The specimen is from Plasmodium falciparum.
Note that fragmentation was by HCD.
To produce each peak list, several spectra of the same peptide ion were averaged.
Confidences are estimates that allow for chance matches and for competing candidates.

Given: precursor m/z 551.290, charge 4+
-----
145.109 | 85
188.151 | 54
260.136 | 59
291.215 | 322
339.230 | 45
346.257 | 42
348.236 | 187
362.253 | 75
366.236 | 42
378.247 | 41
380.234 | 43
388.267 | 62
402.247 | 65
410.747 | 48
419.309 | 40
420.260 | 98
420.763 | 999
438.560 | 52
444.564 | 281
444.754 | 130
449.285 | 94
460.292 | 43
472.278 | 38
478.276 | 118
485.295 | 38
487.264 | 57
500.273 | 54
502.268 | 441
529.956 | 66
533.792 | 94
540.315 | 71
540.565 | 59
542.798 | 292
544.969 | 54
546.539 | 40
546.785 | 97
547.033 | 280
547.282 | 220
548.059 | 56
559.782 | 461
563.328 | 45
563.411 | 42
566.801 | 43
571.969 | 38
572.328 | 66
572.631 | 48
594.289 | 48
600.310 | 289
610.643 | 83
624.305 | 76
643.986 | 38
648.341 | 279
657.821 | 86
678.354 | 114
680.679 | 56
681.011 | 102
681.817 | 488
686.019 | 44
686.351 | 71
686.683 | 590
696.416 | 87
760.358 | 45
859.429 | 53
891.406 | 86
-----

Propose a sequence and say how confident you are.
{"(itraq4)-DLNK(itraq4)EDDEDYNK(itraq4)K(itraq4)": "very strong, 99%"}

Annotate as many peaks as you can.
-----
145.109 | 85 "whole tag"
188.151 | 54 "?"
260.136 | 59 "b1"
291.215 | 322 "y1"
339.230 | 45 "y3²⁺"
346.257 | 42 "?"
348.236 | 187 "?"
362.253 | 75 "?"
366.236 | 42 "?"
378.247 | 41 "?"
380.234 | 43 "b4²⁺"
388.267 | 62 "?"
402.247 | 65 "internal K(itraq4)E"
410.747 | 48 "?"
419.309 | 40 "?"
420.260 | 98 "?"
420.763 | 999 "y4²⁺"
438.560 | 52 "?"
444.564 | 281 "?"
444.754 | 130 "b5²⁺"
449.285 | 94 "?"
460.292 | 43 "?"
472.278 | 38 "?"
478.276 | 118 "y5²⁺"
485.295 | 38 "?"
487.264 | 57 "b3"
500.273 | 54 "?"
502.268 | 441 "b6²⁺"
529.956 | 66 "?"
533.792 | 94 "y6-H2O²⁺"
540.315 | 71 "?"
540.565 | 59 "?"
542.798 | 292 "y6²⁺"
544.969 | 54 "?"
546.539 | 40 "?"
546.785 | 97 "p-H2O⁴⁺"
547.033 | 280 "p-NH3⁴⁺"
547.282 | 220 "p-NH3⁴⁺ iso1"
548.059 | 56 "?"
559.782 | 461 "b7²⁺"
563.328 | 45 "?"
563.411 | 42 "y2"
566.801 | 43 "?"
571.969 | 38 "?"
572.328 | 66 "?"
572.631 | 48 "y10³⁺"
594.289 | 48 "?"
600.310 | 289 "y7²⁺"
610.643 | 83 "y11³⁺"
624.305 | 76 "b8²⁺"
643.986 | 38 "?"
648.341 | 279 "y12³⁺"
657.821 | 86 "y8²⁺"
678.354 | 114 "?"
680.679 | 56 "?"
681.011 | 102 "?"
681.817 | 488 "b9²⁺"
686.019 | 44 "?"
686.351 | 71 "?"
686.683 | 590 "?"
696.416 | 87 "?"
760.358 | 45 "?"
859.429 | 53 "?"
891.406 | 86 "?"
-----

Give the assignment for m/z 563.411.
m/z: 563.411 | Ion: y2 | Description: the last 2 residues (KK), charge 1+